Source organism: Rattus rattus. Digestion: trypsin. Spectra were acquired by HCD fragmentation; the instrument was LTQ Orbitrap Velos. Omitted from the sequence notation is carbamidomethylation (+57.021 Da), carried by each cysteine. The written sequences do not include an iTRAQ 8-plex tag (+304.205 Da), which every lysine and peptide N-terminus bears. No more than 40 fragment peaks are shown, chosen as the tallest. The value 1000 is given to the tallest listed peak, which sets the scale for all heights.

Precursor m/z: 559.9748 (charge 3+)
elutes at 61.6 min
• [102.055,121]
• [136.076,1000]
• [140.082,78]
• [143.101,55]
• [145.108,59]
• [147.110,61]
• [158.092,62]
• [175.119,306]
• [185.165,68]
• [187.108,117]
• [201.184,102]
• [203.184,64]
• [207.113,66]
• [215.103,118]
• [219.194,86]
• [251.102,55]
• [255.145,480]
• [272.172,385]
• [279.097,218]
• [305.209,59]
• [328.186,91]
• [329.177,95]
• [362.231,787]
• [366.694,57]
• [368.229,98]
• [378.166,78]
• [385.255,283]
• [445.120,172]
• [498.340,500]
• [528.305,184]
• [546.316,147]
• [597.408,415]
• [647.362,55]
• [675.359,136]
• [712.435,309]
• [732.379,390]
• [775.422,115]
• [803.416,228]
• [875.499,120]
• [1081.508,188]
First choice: GPSEGAYDVILPR (confidence 99%)
Molecular formula: C68[13C]7H120N19[15N]O23; Calculated monoisotopic mass: 1676.9040 Da; Error: -0.9 ppm; Intensity explained: 88%; Measured neutral mass: 1676.903 Da
Marked peaks:
* 102.055 = imm E
* 136.076 = imm Y
* 158.092 = y1-NH3
* 175.119 = y1
* 187.108 = DV-CO internal
* 215.103 = DV internal
* 251.102 = YD-CO internal
* 255.145 = y2-NH3
* 272.172 = y2
* 279.097 = YD internal
* 305.209 = whole tag
* 328.186 = DVI internal
* 362.231 = b1
* 368.229 = y3-NH3
* 378.166 = YDV internal
* 385.255 = y3
* 498.340 = y4
* 528.305 = b3-H2O
* 546.316 = b3
* 597.408 = y5
* 647.362 = a4
* 675.359 = b4
* 712.435 = y6
* 732.379 = b5
* 775.422 = a6
* 803.416 = b6
* 875.499 = y7
* 1081.508 = b8